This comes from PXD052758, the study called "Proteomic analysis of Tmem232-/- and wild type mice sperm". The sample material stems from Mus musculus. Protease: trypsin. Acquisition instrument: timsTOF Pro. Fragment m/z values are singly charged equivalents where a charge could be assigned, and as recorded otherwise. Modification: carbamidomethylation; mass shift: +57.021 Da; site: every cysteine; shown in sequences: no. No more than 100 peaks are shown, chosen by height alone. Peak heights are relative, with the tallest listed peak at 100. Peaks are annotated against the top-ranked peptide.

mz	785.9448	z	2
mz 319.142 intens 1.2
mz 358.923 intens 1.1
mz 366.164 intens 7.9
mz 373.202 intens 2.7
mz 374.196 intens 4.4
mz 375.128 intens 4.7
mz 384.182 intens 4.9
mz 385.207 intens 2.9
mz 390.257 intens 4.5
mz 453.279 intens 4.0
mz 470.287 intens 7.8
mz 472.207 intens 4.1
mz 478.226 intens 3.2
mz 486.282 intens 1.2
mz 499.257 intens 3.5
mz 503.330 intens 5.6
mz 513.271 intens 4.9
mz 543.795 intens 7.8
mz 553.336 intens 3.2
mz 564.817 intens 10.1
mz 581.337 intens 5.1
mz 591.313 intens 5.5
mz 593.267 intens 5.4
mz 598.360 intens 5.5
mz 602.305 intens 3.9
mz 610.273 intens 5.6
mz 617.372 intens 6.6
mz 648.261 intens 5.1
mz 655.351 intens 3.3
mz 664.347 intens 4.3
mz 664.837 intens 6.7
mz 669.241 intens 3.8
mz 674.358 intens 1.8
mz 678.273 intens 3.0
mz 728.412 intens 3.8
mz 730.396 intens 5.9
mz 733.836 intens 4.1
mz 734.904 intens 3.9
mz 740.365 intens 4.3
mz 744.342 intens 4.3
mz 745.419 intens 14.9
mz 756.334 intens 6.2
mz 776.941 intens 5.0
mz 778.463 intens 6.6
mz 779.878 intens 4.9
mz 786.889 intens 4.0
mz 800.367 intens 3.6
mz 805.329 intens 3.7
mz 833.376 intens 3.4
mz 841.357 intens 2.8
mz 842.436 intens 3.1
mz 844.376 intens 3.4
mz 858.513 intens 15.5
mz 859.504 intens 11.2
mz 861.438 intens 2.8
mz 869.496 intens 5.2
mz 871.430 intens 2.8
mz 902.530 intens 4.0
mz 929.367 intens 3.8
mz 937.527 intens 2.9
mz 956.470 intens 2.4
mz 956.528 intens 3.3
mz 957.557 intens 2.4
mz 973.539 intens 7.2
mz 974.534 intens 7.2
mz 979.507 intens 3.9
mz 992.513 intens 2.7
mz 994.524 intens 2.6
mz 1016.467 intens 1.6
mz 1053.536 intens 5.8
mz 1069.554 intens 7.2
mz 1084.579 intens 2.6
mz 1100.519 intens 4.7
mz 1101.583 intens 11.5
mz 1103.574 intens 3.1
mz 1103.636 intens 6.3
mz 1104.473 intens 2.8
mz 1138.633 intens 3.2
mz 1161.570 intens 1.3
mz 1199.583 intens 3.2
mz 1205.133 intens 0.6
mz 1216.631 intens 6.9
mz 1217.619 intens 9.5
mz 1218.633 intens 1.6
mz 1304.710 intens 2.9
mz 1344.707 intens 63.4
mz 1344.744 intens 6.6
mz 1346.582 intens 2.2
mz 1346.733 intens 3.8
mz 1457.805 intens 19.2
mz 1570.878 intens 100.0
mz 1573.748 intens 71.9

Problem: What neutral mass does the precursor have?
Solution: Computed: 1569.875 Da. Method: (m/z − 1.00728) × 2.

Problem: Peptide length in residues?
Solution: The peptide is 13 residues long.

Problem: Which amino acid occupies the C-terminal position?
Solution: Arginine, symbol R.

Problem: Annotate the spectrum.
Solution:
- b4-NH3, 453.279
- int. DQDL, 472.207
- b5-NH3, 581.337
- b5, 598.360
- y5, 617.372
- y11-NH3 2+, 664.347
- y6-NH3, 728.412
- y6, 745.419
- p-H2O 2+, 776.941
- y7, 858.513
- y8-NH3, 956.528
- y8, 973.539
- y8 M+1, 974.534
- b9, 1069.554
- y9-NH3, 1084.579
- y9, 1101.583
- y10-NH3, 1199.583
- y10, 1216.631
- y11, 1344.707
- y12, 1457.805

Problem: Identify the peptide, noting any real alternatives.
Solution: ILKDQDLQDILTR (99%)

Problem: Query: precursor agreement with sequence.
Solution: Error +1.5 ppm vs. calculated m/z 785.9436.